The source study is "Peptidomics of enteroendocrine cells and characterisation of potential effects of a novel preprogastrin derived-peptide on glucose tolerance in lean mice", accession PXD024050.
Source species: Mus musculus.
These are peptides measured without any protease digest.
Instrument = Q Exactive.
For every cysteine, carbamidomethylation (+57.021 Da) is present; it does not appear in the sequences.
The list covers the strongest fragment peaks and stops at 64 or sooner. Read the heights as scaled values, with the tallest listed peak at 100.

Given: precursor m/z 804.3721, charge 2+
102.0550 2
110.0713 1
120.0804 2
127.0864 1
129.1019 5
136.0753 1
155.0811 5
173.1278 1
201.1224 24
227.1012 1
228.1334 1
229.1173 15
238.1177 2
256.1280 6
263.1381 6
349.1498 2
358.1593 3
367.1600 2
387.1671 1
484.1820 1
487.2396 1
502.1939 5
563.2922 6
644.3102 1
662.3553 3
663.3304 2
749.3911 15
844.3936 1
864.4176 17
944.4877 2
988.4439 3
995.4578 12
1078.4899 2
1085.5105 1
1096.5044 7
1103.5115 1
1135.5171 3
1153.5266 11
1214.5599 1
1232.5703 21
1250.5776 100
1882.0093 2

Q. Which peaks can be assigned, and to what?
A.
imm(E): 102.06
imm(F): 120.08
PG-28 internal: 127.09
PG internal: 155.08
a2: 201.12
EP internal: 227.10
b2: 229.12
PGT-18 internal: 238.12
PGT internal: 256.13
y2: 263.14
b3: 358.16
PGTM internal: 387.17
PGTMD internal: 502.19
y5: 563.29
y6: 662.36
y7: 749.39
y8: 864.42
y9: 995.46
y10-18: 1078.49
y10: 1096.50
y11-18: 1135.52
y11: 1153.53
y12-18: 1232.57
y12: 1250.58

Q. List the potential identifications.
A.
  DLEPGTMDSVRSGPF, 99%